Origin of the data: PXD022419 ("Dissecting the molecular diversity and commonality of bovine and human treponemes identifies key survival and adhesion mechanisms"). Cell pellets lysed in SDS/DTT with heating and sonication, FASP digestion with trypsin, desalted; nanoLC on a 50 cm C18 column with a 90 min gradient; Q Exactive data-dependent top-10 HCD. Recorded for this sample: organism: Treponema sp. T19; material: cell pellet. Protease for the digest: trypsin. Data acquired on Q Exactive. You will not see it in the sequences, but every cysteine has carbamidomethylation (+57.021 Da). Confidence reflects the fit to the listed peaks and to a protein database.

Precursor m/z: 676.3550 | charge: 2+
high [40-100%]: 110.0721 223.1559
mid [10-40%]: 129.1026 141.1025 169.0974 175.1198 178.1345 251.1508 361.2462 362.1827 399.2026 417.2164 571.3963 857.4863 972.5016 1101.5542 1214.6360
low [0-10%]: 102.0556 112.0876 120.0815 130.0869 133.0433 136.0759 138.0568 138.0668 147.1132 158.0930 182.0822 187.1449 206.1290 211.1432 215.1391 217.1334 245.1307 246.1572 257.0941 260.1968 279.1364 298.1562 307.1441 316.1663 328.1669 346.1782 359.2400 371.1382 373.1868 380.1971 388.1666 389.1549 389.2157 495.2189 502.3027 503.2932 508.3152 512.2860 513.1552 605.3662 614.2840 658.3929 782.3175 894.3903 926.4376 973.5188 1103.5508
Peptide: HLEDNGDIVIAR, 0.99
Mass error: +4.6 ppm | Bond coverage: 9 of 11 | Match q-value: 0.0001 | Neutral mass: 1350.695 Da | Residues the ladder does not order: N5-D7
Fragment annotation: 110.0721 [imm(H)], 223.1559 [a2], 251.1508 [b2], 1101.5542 [y10], 571.3963 [y5], 1214.6360 [y11], 857.4863 [y8], 175.1198 [y1], 362.1827 [b3-H2O], 972.5016 [y9], 359.2400 [y3], 894.3903 [b8], 246.1572 [y2], 112.0876 [imm(R-NH3)], 495.2189 [b4], 158.0930 [y1-NH3], 102.0556 [imm(E)], 380.1971 [b3]